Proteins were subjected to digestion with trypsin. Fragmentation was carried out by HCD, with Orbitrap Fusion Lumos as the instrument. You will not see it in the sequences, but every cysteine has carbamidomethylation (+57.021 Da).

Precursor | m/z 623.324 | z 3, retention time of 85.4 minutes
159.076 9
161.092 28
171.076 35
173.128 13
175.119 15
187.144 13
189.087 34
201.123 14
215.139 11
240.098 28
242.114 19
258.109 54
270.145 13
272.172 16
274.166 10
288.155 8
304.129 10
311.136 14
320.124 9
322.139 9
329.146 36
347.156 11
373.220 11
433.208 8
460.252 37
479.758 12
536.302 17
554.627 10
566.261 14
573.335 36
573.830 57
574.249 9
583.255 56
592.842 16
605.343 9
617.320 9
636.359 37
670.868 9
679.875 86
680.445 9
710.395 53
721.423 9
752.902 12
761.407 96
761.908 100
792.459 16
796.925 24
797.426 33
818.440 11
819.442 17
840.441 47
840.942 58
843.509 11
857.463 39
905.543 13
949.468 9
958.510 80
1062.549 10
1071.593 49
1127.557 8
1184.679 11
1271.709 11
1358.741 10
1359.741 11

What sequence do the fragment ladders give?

Precursor m/z = 623.324, charge = 3+, neutral mass = 1866.950 Da.

The y ladder begins at 19.018 (water plus a proton) and is read from the C-terminus:
y1 175.119: +156.101 = R
y2 272.172: +97.053 = P
y3 373.220: +101.048 = T
y4 460.252: +87.032 = S
y5 573.335: +113.083 = L/I
y6 710.395: +137.060 = H
y7 857.463: +147.068 = F
y8 958.510: +101.047 = T
y9 1071.593: +113.083 = L/I
y10 1184.679: +113.086 = L/I
y11 1271.709: +87.030 = S
y12 1358.741: +87.032 = S
Gap between the last y ion and the whole peptide (MH+): 509.22 = a stretch that the mass alone does not identify

Stepping through the b ions from the N-terminus, beginning from a proton (1.007):
b2 189.087: +188.080 = a gap consistent with G + M, or S + T
b4 347.156: +158.069 = a gap consistent with A + S, or G + T

Joining the ladders at b 347.156 and y 1358.741: 163.07 = Y

These singly charged ions give only part of the sequence: {188.080}{158.069}YSSLLTFHLSTPR. Mass does not tell L from I, so L stands for either.

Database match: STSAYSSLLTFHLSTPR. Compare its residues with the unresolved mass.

188.080: ST, 188.080 by calculation
158.069: SA, 158.069 by calculation
Total: 1866.948 Da calculated, 1866.950 Da from the precursor.

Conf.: 99%
Labelled peaks:
int. SA	159.076
a2	161.092
b2-H2O	171.076
int. SL-CO	173.128
y1	175.119
int. LT-CO	187.144
b2	189.087
int. SL	201.123
int. LT	215.139
b3-H2O	258.109
int. SSL-H2O	270.145
y2	272.172
int. SSL	288.155
int. SAY-H2O	304.129
int. SAY	322.139
b4-H2O	329.146
b4	347.156
y3	373.220
y4	460.252
y8^2+	479.758
y9^2+	536.302
y5	573.335
y10^2+	592.842
p-H2O^3+	617.320
y11^2+	636.359
y12-H2O^2+	670.868
y12^2+	679.875
y6	710.395
y13^2+	761.407
y13^2+ iso1	761.908
y14^2+	796.925
y14^2+ iso1	797.426
y15^2+	840.441
y15^2+ iso1	840.942
y7	857.463
y8	958.510
y9	1071.593
y10	1184.679
y11	1271.709
y12	1358.741
y12 iso1	1359.741